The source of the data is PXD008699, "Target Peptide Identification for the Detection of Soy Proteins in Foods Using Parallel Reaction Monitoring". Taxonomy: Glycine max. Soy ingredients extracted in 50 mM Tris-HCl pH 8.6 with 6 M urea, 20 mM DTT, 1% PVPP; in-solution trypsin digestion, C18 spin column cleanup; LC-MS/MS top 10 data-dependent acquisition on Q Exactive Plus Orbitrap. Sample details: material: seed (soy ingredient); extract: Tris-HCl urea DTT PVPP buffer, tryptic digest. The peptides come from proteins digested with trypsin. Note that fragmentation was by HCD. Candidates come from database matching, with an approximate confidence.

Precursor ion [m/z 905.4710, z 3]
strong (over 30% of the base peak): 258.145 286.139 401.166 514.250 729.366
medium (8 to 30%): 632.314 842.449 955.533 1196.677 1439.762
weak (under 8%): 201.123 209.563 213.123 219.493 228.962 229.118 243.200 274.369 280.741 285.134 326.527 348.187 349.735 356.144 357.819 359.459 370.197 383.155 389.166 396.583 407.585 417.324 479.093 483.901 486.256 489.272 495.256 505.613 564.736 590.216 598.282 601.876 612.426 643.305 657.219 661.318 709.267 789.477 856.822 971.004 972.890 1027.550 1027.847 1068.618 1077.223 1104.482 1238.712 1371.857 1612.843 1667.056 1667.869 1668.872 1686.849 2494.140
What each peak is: 348.187 y3 | 495.256 y4 | 632.314 y5 | 729.366 y6 | 842.449 y7 | 955.533 y8 | 1068.618 y9 | 1196.677 y11 | 1439.762 y13 | 1667.869 y15 | 971.004 y18++ | 1027.550 y19++ | 286.139 b2 | 401.166 b3 | 514.250 b4 | 661.318 b5 | 383.155 b3-H2O | 643.305 b5-H2O | 258.145 a2 | 486.256 a4 | 201.123 LS internal | 229.118 LD internal | 285.134 HF internal | 389.166 SSVD internal | 489.272 LDIF internal | 1668.872 y15 13C
Assignment: [Carbamidomethyl]-DLDIFLSSVDINEGALLLPHFNSK
Match probability: 60%
Alternative assignments: D[Carbamidomethyl]LDIFLSSVDINEGALLLPHFNSK (prob. 5%); another sequence or form (prob. 35%)
The doubt is over which residue is modified.
Measured neutral mass: 2713.391 Da